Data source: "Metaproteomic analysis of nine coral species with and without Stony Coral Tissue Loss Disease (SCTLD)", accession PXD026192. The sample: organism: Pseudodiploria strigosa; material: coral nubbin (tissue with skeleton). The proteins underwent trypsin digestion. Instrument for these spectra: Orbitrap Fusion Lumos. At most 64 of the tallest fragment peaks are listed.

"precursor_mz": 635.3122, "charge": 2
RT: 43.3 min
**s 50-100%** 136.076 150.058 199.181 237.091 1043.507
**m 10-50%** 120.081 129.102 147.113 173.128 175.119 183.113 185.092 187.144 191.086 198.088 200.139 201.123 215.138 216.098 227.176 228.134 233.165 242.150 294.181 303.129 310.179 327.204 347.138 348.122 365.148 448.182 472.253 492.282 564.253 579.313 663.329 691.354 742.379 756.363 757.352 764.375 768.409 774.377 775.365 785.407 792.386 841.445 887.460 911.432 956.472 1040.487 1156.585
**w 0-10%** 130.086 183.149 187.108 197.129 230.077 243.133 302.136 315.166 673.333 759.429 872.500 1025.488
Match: QVVYSNTIQSM - firm
Molecular formula: C54H88N14O19S | Calculated monoisotopic mass: 1268.6071 Da | Error: +2.2 ppm | Intensity explained: 33% | Cleavages seen: 7 of 10 | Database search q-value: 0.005
Explained peaks:
150.06,y(1)
237.09,y(2)
365.15,y(3)
228.13,b(2)
327.20,b(3)
691.35,b(6)
792.39,b(7)
347.14,y(3)-H2O
348.12,y(3)-NH3
310.18,b(3)-NH3
472.25,b(4)-H2O
673.33,b(6)-H2O
774.38,b(7)-H2O
775.37,b(7)-NH3
887.46,b(8)-H2O
200.14,a(2)
303.13,internal SNT
136.08,immonium Y